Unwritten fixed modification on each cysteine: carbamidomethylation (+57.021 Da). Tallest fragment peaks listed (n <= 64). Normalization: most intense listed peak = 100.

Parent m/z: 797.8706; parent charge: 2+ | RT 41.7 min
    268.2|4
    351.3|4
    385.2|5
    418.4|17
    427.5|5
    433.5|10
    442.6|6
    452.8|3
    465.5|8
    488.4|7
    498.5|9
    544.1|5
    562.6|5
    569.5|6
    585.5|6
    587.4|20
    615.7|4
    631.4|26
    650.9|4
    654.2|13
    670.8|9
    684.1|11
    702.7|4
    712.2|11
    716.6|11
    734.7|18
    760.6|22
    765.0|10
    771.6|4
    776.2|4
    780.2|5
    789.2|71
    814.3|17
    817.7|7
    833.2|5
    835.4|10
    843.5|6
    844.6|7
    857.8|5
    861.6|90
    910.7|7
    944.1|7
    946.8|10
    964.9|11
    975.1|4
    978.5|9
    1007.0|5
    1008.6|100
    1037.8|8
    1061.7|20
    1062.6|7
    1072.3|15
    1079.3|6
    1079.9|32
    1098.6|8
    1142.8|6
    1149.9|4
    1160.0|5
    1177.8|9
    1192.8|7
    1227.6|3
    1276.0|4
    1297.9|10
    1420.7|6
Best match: GDTEIAFTENVDQR (prob. 0.99)
PTMs: none
Elemental formula: C66H103N19O27
Error: -0.3 ppm
Share of listed intensity explained: 65%
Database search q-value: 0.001
Measured neutral mass: 1593.727 Da
Peptide ends: one end was not made by the enzyme
Residues the ladder does not order: G1-D2, T3-E4, N10-V11, D12-Q13
Peak assignments:
385.2  b4-H2O
418.4  y3
488.4  a5
498.5  b5-H2O
569.5  b6-H2O
587.4  b6
631.4  y5
712.2  y12 2+
716.6  b7-H2O
734.7  b7
760.6  y6
789.2  precursor-H2O 2+
817.7  b8-H2O
835.4  b8
843.5  y7-H2O
844.6  y7-NH3
861.6  y7
1008.6  y8
1061.7  b10-NH3 or y9-H2O
1079.9  y9
1177.8  b11
1192.8  y10
1420.7  b13

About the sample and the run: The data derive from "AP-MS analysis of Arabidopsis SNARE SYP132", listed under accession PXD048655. Taxonomy: Arabidopsis thaliana. Sample conditions: material: plasma membrane fraction, GFP-trap co-immunoprecipitate. The digesting enzyme was trypsin. Acquired on LTQ Orbitrap Elite with CID. Low-resolution MS/MS; allow 0.5 m/z on fragment masses.